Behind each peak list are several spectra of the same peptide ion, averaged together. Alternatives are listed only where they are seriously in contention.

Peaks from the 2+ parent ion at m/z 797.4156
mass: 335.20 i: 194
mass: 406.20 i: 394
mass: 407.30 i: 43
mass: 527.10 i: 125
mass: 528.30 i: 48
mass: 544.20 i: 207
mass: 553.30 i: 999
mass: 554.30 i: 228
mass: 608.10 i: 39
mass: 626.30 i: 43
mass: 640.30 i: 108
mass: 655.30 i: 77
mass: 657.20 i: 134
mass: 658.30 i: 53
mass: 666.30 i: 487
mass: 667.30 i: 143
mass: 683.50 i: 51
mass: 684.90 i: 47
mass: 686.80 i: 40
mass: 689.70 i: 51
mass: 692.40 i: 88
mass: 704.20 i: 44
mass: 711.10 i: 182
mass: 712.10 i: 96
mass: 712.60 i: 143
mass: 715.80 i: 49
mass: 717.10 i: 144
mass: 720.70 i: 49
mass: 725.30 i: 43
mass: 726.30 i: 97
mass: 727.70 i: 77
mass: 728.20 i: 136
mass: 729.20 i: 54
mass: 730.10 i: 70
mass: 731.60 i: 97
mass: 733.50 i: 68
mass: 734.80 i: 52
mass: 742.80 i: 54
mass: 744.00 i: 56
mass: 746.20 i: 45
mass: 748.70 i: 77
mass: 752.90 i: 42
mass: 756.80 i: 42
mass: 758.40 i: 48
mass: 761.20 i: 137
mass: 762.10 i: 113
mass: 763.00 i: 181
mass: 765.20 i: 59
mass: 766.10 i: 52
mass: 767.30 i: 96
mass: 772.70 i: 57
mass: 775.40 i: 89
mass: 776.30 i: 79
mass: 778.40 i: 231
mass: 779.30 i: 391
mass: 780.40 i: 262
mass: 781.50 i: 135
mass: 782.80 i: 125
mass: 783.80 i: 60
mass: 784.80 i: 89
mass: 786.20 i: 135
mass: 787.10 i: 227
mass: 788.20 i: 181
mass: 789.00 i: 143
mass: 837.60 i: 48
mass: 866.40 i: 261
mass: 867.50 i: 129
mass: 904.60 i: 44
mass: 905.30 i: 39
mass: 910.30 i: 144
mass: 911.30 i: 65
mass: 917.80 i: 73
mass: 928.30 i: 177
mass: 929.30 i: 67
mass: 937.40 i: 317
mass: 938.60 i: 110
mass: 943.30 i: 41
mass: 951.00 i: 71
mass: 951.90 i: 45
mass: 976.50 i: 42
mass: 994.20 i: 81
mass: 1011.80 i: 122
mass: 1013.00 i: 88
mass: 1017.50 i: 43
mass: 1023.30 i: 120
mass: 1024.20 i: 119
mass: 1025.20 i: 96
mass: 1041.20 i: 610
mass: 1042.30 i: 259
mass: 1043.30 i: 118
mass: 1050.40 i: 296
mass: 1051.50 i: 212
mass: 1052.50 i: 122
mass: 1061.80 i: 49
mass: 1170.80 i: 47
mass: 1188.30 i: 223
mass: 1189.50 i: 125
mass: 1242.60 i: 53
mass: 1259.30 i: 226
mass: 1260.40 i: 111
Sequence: AVC(+57.02)NVIASLLFAC(+57.02)R
Match probability: 99%
Formula: C69H116N20O19S2; Explained intensity: 49%; From protein: Cytochrome P450 2D4 (Cyp2d4, Q64680); Residues whose order the peaks leave open: A1-V5, C13-R14
Labelled peaks:
335.20 → y2
406.20 → y3
553.30 → y4
666.30 → y5
779.30 → y6
866.40 → y7
937.40 → y8
1050.40 → y9
544.20 → b5
657.20 → b6
728.20 → b7
928.30 → b9
1041.20 → b10
527.10 → b5-17
640.30 → b6-17
910.30 → b9-18
1242.60 → b12-17
407.30 → y3 isotope
554.30 → y4 isotope
658.30 → b6 isotope
667.30 → y5 isotope
729.20 → b7 isotope
867.50 → y7 isotope
929.30 → b9 isotope
938.60 → y8 isotope
1042.30 → b10 isotope
1051.50 → y9 isotope

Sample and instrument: Sample species: Rattus norvegicus. The method of fragmentation was CID. Low-resolution MS/MS; allow 0.5 m/z on fragment masses.